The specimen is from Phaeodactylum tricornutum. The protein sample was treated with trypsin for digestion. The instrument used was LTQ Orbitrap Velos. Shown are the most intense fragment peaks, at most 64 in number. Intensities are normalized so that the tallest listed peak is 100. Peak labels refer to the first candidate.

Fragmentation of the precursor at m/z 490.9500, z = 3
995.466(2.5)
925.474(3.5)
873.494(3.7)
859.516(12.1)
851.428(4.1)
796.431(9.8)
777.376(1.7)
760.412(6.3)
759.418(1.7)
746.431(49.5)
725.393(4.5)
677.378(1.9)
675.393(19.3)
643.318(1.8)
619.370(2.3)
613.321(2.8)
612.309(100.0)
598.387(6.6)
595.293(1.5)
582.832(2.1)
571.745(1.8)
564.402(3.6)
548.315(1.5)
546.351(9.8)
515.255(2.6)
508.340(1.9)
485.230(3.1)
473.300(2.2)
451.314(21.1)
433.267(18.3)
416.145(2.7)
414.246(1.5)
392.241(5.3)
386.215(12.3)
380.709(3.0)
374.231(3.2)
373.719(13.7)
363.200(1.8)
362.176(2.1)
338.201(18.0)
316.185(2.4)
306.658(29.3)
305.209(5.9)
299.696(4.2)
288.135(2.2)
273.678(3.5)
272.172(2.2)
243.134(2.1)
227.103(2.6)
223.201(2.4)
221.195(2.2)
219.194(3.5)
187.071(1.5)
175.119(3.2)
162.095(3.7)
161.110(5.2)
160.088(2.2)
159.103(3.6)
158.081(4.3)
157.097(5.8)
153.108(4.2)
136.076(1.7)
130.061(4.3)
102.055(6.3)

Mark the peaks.
y1+ +R: 175.119
y3+ +PN: 386.215
y4+ +E: 515.255
y5+ +P: 612.309
y5++: 306.658
y6+ +L: 725.393
y6++: 363.200
y7+ +A: 796.431
y8+ +E: 925.474
b1+ +(+304.21)-Q: 433.267
b2+ +I: 546.351
b3+ +E: 675.393
b4+ +A: 746.431
b5+ +L: 859.516
int. PE: 227.103
int. IE: 243.134
imm E: 102.055

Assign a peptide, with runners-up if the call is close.
(+304.21)-QIEALPEPNR (highly likely, 90%)